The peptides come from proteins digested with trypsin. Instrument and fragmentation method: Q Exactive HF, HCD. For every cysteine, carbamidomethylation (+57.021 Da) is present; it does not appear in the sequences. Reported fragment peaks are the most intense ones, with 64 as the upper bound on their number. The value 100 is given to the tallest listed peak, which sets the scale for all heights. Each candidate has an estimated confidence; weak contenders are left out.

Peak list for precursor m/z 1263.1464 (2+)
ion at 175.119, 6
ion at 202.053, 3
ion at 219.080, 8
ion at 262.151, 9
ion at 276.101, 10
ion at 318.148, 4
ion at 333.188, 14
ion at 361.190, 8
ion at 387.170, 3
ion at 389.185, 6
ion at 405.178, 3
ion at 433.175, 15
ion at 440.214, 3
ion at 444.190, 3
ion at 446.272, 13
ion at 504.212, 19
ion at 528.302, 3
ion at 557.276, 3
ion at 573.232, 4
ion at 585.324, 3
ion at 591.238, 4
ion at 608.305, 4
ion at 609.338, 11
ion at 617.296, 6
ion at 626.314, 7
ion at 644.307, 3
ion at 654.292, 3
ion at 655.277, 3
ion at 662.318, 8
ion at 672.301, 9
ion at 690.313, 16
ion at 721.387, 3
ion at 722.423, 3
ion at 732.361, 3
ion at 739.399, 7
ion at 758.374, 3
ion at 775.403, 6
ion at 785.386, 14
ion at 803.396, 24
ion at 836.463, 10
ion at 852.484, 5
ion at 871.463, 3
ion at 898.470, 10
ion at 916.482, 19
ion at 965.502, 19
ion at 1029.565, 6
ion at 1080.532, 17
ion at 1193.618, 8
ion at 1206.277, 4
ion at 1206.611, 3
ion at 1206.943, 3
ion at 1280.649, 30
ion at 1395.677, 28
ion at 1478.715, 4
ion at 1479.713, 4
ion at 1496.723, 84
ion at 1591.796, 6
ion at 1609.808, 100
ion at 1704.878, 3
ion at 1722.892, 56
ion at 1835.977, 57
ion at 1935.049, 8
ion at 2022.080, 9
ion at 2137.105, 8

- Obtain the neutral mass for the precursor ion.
  The neutral mass is 2524.278 Da, from (m/z − 1.00728) × 2.

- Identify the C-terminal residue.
  Arginine, i.e. R.

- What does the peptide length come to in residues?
  23 residues.

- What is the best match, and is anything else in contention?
  AM[Oxidation]GLDSVLIITDSLDENLYLASR
Chance of being right: 0.99
Runners-up: none

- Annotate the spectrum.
  y1: 175.119
b2: 219.080
y2: 262.151
b3: 276.101
int(M[Oxidation]GL): 318.148
y3: 333.188
a4: 361.190
b4: 389.185
int(M[Oxidation]GLD): 433.175
b5-CH4SO: 440.214
y4: 446.272
b5: 504.212
b6-H2O: 573.232
y5: 609.338
b7-CH4SO: 626.314
a7: 662.318
b7-H2O: 672.301
b7: 690.313
y6: 722.423
b8-CH4SO: 739.399
a8: 775.403
b8-H2O: 785.386
b8: 803.396
y7: 836.463
b9-CH4SO: 852.484
b9-H2O: 898.470
b9: 916.482
y8: 965.502
b10: 1029.565
y9: 1080.532
y10: 1193.618
y11: 1280.649
y12: 1395.677
y13-H2O: 1478.715
y13-H2O iso1: 1479.713
y13: 1496.723
y14-H2O: 1591.796
y14: 1609.808
y15-H2O: 1704.878
y15: 1722.892
y16: 1835.977
y17: 1935.049
y18: 2022.080
y19: 2137.105

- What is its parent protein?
  Large ribosomal subunit protein uL4 (rplD, Q0K620), residues 145 to 167.